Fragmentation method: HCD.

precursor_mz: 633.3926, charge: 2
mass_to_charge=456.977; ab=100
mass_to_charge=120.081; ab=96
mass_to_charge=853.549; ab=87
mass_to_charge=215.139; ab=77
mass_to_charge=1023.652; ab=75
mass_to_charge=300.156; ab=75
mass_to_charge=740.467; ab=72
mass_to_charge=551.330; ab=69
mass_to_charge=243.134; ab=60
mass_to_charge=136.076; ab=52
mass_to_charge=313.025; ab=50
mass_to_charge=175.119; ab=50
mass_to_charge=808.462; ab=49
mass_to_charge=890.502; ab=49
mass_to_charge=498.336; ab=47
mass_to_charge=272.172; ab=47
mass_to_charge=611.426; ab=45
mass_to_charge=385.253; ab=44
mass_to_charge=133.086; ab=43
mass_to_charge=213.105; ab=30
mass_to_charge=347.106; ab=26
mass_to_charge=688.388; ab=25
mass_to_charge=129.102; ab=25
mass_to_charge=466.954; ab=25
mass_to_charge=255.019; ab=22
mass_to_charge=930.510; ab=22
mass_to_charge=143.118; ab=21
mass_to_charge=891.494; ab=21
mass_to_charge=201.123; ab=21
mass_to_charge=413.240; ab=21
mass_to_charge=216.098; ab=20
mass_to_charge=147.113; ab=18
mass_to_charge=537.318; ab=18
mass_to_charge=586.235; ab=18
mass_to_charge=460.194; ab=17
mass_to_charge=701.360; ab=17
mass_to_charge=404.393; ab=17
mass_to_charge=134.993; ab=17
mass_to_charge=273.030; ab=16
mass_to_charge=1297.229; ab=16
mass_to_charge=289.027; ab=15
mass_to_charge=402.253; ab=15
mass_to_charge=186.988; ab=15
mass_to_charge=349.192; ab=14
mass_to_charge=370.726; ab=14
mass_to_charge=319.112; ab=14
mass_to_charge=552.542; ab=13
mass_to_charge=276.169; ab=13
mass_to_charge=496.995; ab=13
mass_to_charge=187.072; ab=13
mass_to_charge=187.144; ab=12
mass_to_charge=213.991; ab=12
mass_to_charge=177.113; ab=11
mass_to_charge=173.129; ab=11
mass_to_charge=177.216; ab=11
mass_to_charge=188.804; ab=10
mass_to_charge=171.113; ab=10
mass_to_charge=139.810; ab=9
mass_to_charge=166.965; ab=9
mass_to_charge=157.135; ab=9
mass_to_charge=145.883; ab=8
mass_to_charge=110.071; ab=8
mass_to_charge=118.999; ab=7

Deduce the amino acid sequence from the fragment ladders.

Precursor: m/z 633.3926; charge: 2+; neutral mass: 1264.771 Da.

The y series goes from the C-terminus, and its starting value is water plus a proton (19.018):
y1 175.119: +156.101 = R
y2 272.172: +97.053 = P
y3 385.253: +113.081 = L/I
y4 498.336: +113.083 = L/I
y5 611.426: +113.090 = L/I
y6 740.467: +129.041 = E
y7 853.549: +113.082 = L/I
y9 1023.652: +170.103 = a gap that fits A + V, or G + L/I (order open)
From the last y ion up to MH+: 242.13 = a gap that fits E + L/I, or K + N (order open)

b series, N-terminal end first, starting from the mass of a proton (1.007):
b2 243.134: +242.127 = a gap that fits E + L/I, or K + N (order open)
b3 300.156: +57.022 = G
b4 413.240: +113.084 = L/I

Reading, N- to C-terminus: <gap 242.127>GLLELLLPR (unresolved stretches are given as masses). Each L may be isoleucine.

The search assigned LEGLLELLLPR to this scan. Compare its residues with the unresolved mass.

LE accounts for the 242.127 gap (calc. 242.127).
The whole peptide comes to 1264.775 Da, against 1264.771 measured.

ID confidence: 0.99
Annotation:
  175.119 y1
  215.139 a2
  243.134 b2
  272.172 y2
  300.156 b3
  385.253 y3
  413.240 b4
  498.336 y4
  611.426 y5
  740.467 y6
  853.549 y7
  1023.652 y9